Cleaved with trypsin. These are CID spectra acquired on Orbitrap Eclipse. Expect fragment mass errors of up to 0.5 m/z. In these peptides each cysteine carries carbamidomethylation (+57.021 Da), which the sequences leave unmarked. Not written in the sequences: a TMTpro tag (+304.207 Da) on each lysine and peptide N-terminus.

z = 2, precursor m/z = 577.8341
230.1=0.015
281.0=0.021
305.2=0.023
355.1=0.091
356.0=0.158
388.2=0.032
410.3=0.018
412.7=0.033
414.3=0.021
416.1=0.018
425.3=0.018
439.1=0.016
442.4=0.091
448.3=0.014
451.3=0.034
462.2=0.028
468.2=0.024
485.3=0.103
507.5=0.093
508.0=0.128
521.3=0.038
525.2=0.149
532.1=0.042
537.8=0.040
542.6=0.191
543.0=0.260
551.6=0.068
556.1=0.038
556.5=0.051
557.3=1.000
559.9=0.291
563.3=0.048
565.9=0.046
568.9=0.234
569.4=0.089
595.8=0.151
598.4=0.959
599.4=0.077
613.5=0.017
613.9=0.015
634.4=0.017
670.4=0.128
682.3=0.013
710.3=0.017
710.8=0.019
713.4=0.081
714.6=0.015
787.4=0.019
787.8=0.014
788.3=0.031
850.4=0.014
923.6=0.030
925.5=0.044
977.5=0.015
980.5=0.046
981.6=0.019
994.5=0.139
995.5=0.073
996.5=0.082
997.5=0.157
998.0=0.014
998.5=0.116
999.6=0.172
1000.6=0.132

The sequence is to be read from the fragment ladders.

Taking the precursor at m/z 577.8341 with its charge of 2+, we get a neutral mass of 1153.654 Da.

y series, C-terminal end first, starting from the mass of water plus a proton (19.018):
y ion 388.2: +369.2 = a gap of unknown composition
y ion 485.3: +97.1 = P
y ion 598.4: +113.1 = L/I
y ion 713.4: +115.0 = D
From the last y ion up to MH+: 441.3 = H with the terminal +304.21

b ions in order from the N-terminus, measured from a proton (1.007):
b1 442.4: +441.4 = H with the terminal +304.21
b2 557.3: +114.9 = D
b3 670.4: +113.1 = L/I
b ion 923.6: +253.2 = maybe P + R; order not shown
b ion 980.5: +56.9 = G
From the last b ion up to MH+ less water: 156.2 = R

Given the precursor mass, the b ion at 923.6 and the y ion at 388.2 break bonds that are 156.1 apart: maybe R, or G + V; order not shown

These singly charged ions give only part of the sequence: HDLP{156.1}GR. I and L are not distinguished.

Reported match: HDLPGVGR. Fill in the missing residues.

156.1: GV, 156.090 by calculation
Calculated mass 1153.653 Da; observed 1153.654 Da.

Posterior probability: 99%
Annotated peaks: y4 388.2, y5 485.3, y6 598.4, y7 713.4, b1 442.4, b2 557.3, b3 670.4, b6 923.6, b7 980.5, y5-NH3 468.2, a1 414.3, precursor-H2O++ 568.9, y6 iso1 599.4, y7 iso1 714.6, b7 iso1 981.6